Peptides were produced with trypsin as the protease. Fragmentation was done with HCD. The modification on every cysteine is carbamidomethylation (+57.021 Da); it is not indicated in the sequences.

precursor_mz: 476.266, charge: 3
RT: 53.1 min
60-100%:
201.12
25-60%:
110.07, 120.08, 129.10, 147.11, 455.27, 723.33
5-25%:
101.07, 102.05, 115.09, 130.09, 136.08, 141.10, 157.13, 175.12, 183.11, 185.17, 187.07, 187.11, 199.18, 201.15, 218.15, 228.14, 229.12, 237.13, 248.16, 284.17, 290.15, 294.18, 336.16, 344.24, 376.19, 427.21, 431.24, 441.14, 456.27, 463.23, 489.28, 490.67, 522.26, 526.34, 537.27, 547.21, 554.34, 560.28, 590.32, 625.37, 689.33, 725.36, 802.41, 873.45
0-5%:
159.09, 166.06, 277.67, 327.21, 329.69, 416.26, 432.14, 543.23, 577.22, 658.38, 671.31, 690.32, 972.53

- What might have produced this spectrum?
  RGLQVALEEFHK
How sure: high

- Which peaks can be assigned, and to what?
  101.07 [imm. Q] | 102.05 [imm. E] | 110.07 [imm. H] | 120.08 [imm. F] | 129.10 [y1-H2O] | 130.09 [y1-NH3] | 147.11 [y1] | 228.14 [b4^2+] | 277.67 [b5^2+] | 284.17 [y2] | 327.21 [b3] | 336.16 [y5-H2O^2+] | 431.24 [y3] | 455.27 [b4] | 526.34 [a5] | 554.34 [b5] | 560.28 [y4] | 625.37 [b6] | 671.31 [y5-H2O] | 689.33 [y5] | 802.41 [y6] | 873.45 [y7]